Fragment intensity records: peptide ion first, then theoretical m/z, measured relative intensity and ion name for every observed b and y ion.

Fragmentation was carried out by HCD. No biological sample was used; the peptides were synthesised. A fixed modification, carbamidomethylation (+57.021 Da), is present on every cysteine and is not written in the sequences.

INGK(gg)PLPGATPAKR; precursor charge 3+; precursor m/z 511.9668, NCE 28
<pre>
175.119 | 4 "y1";
228.134 | 19 "b2";
236.156 | 12 "y4++";
285.156 | 4 "b3";
286.679 | 6 "y5++";
312.677 | 1 "b5++";
322.198 | 2 "y6++";
350.709 | 2 "y7++";
369.219 | 6 "b6++";
374.251 | 1 "y3";
399.235 | 100 "y8++";
417.745 | 2 "b7++";
446.256 | 2 "b8++";
455.777 | 3 "y9++";
471.304 | 45 "y4";
481.775 | 4 "b9++";
504.303 | 46 "y10++";
527.294 | 15 "b4";
532.298 | 3 "b10++";
572.352 | 11 "y5";
624.346 | 7 "b5";
625.372 | 9 "y11++";
643.389 | 7 "y6";
653.883 | 38 "y12++";
700.410 | 22 "y7";
710.905 | 31 "y13++";
737.430 | 19 "b6";
797.463 | 56 "y8";
891.505 | 1 "b8";
910.547 | 2 "y9";
962.542 | 3 "b9";
1007.600 | 21 "y10"
</pre>

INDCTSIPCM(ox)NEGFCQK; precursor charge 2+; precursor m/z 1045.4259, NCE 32
<pre>
147.113 | 1 "y1";
228.134 | 6 "b2";
275.171 | 1 "y2";
343.161 | 13 "b3";
435.202 | 12 "y3";
503.192 | 3 "b4";
582.270 | 9 "y4";
639.292 | 21 "y5";
643.752 | 7 "y10++";
691.272 | 5 "b6";
768.334 | 9 "y6";
882.377 | 9 "y7";
1029.413 | 5 "y8";
1189.443 | 4 "y9";
1286.496 | 100 "y10";
1399.580 | 5 "y11";
1486.612 | 4 "y12"
</pre>

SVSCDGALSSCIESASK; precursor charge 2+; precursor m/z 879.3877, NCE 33
<pre>
147.113 | 11 "y1";
187.108 | 33 "b2";
234.145 | 23 "y2";
274.140 | 12 "b3";
305.182 | 12 "y3";
392.214 | 39 "y4";
434.170 | 3 "b4";
521.257 | 29 "y5";
549.197 | 3 "b5";
634.341 | 10 "y6";
677.256 | 4 "b7";
786.337 | 4 "y15++";
794.371 | 20 "y7";
881.403 | 43 "y8";
968.435 | 100 "y9";
1081.519 | 69 "y10";
1152.557 | 15 "y11";
1209.578 | 39 "y12";
1324.605 | 28 "y13";
1484.636 | 6 "y14";
1571.668 | 11 "y15"
</pre>

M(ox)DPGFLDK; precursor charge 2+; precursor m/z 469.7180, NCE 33
<pre>
147.113 | 30 "y1";
262.140 | 31 "y2";
263.070 | 42 "b2";
338.687 | 39 "y6++";
360.122 | 2 "b3";
375.224 | 23 "y3";
522.292 | 12 "y4";
564.212 | 2 "b5";
579.314 | 33 "y5";
676.366 | 100 "y6";
791.393 | 5 "y7"
</pre>

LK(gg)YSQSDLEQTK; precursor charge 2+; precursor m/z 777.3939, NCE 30
<pre>
147.113 | 4 "y1";
248.160 | 8 "y2";
356.229 | 22 "b2";
376.219 | 10 "y3";
505.262 | 11 "y4";
519.293 | 18 "b3";
606.325 | 3 "b4";
618.346 | 12 "y5";
720.852 | 26 "y11++";
733.373 | 7 "y6";
734.383 | 4 "b5";
820.405 | 20 "y7";
821.415 | 5 "b6";
936.442 | 4 "b7";
948.463 | 10 "y8";
1035.495 | 50 "y9";
1049.526 | 3 "b8";
1178.569 | 2 "b9";
1198.559 | 100 "y10";
1440.697 | 1 "y11"
</pre>

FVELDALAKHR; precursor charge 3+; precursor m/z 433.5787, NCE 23
<pre>
175.119 | 4 "y1";
247.144 | 24 "b2";
312.178 | 4 "y2";
348.219 | 6 "y6++";
376.187 | 2 "b3";
405.733 | 6 "y7++";
440.273 | 2 "y3";
462.275 | 15 "y8++";
511.310 | 4 "y4";
526.796 | 100 "y9++";
576.330 | 20 "y10++";
624.394 | 1 "y5";
810.458 | 2 "y7"
</pre>

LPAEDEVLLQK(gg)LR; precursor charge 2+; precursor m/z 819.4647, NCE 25
<pre>
175.119 | 17 "y1";
211.144 | 12 "b2";
288.203 | 11 "y2";
411.224 | 11 "b4";
526.251 | 8 "b5";
530.341 | 21 "y3";
655.293 | 10 "b6";
658.399 | 42 "y4";
714.396 | 9 "y11++";
754.362 | 44 "b7";
762.923 | 100 "y12++";
771.484 | 47 "y5";
867.446 | 18 "b8";
884.568 | 55 "y6";
980.530 | 11 "b9";
983.636 | 24 "y7";
1108.589 | 8 "b10";
1112.679 | 15 "y8";
1227.706 | 18 "y9";
1356.748 | 15 "y10";
1427.785 | 18 "y11";
1463.810 | 9 "b12"
</pre>

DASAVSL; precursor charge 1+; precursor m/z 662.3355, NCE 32
<pre>
132.102 | 2 "y1";
187.071 | 31 "b2";
219.134 | 29 "y2";
274.103 | 56 "b3";
318.202 | 6 "y3";
345.140 | 100 "b4";
444.209 | 23 "b5";
531.241 | 4 "b6"
</pre>

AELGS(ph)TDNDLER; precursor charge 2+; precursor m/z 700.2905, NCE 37
<pre>
175.119 | 54 "y1";
201.087 | 100 "b2";
304.162 | 16 "y2";
314.171 | 4 "b3";
417.246 | 46 "y3";
532.273 | 18 "y4";
646.315 | 64 "y5";
761.342 | 43 "y6";
862.390 | 24 "y7"
</pre>

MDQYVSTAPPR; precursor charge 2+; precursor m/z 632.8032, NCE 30
<pre>
175.119 | 7 "y1";
247.075 | 10 "b2";
272.172 | 4 "y2";
369.224 | 50 "y3";
375.133 | 39 "b3";
440.262 | 17 "y4";
538.197 | 15 "b4";
541.309 | 18 "y5";
628.341 | 100 "y6";
637.265 | 5 "b5";
727.410 | 62 "y7";
890.473 | 45 "y8";
1018.532 | 8 "y9";
1133.559 | 10 "y10"
</pre>

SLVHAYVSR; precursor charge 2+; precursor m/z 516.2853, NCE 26
<pre>
175.119 | 4 "y1";
201.123 | 32 "b2";
262.151 | 3 "y2";
300.192 | 6 "b3";
361.219 | 5 "y3";
366.693 | 100 "y6++";
416.227 | 58 "y7++";
437.251 | 18 "b4";
472.769 | 6 "y8++";
508.288 | 13 "b5";
524.283 | 26 "y4";
595.320 | 62 "y5";
671.351 | 3 "b6";
732.379 | 61 "y6";
770.420 | 3 "b7";
831.447 | 21 "y7"
</pre>

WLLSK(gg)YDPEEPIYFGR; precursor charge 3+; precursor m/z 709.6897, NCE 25
<pre>
175.119 | 2 "y1";
232.140 | 8 "y2";
300.171 | 43 "b2";
376.708 | 55 "y6++";
379.209 | 11 "y3";
413.255 | 8 "b3";
441.229 | 2 "y7++";
500.287 | 2 "b4";
510.761 | 4 "b7++";
542.272 | 30 "y4";
554.277 | 50 "y9++";
611.791 | 4 "y10++";
623.809 | 5 "b9++";
655.356 | 9 "y5";
688.330 | 14 "b10++";
693.322 | 2 "y11++";
736.856 | 2 "b11++";
742.425 | 5 "b5";
752.409 | 100 "y6";
793.398 | 1 "b12++";
814.391 | 8 "y12++";
857.907 | 23 "y13++";
881.452 | 20 "y7";
914.449 | 50 "y14++";
948.464 | 2 "b14++";
970.991 | 9 "y15++";
1010.494 | 5 "y8";
1020.515 | 21 "b7";
1107.547 | 27 "y9";
1222.574 | 7 "y10";
1246.610 | 4 "b9";
1375.653 | 11 "b10";
1385.637 | 5 "y11"
</pre>

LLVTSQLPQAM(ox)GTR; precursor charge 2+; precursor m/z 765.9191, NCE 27
<pre>
175.119 | 2 "y1";
227.175 | 42 "b2";
326.244 | 12 "b3";
333.188 | 5 "y3";
388.690 | 2 "y7++";
427.292 | 8 "b4";
480.223 | 4 "y4";
509.261 | 1 "y9++";
514.324 | 2 "b5";
551.261 | 4 "y5";
552.777 | 2 "y10++";
603.301 | 4 "y11++";
642.382 | 12 "b6";
652.835 | 6 "y12++";
679.319 | 2 "y6";
755.466 | 14 "b7";
776.372 | 100 "y7";
889.456 | 20 "y8";
1017.515 | 10 "y9";
1104.547 | 13 "y10";
1205.594 | 17 "y11";
1304.663 | 5 "y12"
</pre>